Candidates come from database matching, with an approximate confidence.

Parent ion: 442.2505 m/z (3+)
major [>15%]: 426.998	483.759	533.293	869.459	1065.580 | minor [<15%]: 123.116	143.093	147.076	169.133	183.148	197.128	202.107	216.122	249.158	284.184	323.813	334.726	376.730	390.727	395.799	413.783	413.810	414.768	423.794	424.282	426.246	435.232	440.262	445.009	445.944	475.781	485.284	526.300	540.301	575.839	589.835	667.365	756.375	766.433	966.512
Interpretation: VPLYRHIADLAG [99%]
PTMs: none
Precursor mass error: -0.2 ppm
Bonds covered: 6 of 11
Neutral mass: 1323.730 Da
Identified fragments:
147.076 → y2+
197.128 → b2+
766.433 → b6+
440.262 → b7++
475.781 → b8++
1065.580 → b9+
533.293 → b9++
589.835 → b10++
169.133 → a2+
667.365 → PLYRH internal

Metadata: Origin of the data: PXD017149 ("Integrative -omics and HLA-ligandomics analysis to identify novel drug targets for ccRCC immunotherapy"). The sample under study is from Homo sapiens. Sample conditions: material: tumor tissue; clinical group: clear cell renal cell carcinoma; extract: HLA class II peptides (Tü39 and L243 immunoprecipitation). Proteolytic digestion was not part of the sample preparation. The instrument in this experiment was LTQ Orbitrap; ions were fragmented by HCD.